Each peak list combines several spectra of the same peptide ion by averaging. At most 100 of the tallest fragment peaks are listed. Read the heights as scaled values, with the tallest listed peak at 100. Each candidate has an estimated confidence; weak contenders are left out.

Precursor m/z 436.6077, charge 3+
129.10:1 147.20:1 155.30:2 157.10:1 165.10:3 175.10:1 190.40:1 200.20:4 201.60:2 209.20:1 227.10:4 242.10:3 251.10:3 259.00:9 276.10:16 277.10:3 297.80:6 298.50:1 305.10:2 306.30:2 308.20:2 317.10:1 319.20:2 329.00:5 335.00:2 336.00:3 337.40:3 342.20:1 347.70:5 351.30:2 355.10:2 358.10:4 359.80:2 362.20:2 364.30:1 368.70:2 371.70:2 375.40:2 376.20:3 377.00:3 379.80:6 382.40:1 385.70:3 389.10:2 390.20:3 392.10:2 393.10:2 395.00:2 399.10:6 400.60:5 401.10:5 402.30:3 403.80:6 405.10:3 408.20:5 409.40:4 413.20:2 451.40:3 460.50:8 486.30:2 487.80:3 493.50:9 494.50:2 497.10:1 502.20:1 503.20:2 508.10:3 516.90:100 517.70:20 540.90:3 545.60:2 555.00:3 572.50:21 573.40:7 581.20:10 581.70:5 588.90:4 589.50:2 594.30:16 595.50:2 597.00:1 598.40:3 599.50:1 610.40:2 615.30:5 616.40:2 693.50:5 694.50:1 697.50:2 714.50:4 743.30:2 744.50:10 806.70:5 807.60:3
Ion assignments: 259.00 -> b(2)-NH3; 276.10 -> b(2); 460.50 -> y(8)²⁺; 493.50 -> y(4); 494.50 -> y(4) iso1; 516.90 -> y(9)²⁺; 572.50 -> b(10)-H2O²⁺ or y(10)-NH3²⁺; 581.20 -> y(10)²⁺ or b(10)²⁺; 594.30 -> y(5); 693.50 -> y(6); 694.50 -> y(6) iso1; 714.50 -> b(6)
Ranked matches:
1. FQLLLVTAFKK: confident
Modifications: none | Elemental formula: C65H106N14O14 | Matched intensity: 44% | From protein: TBC domain-containing protein C215.01 (SPBC215.01, O43048) | Stretches of unproven order: F1-Q2, A8-K11

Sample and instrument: Taxon: Schizosaccharomyces pombe. Fragment ions were generated by CID. The fragment scans are low resolution (about ±0.5 m/z).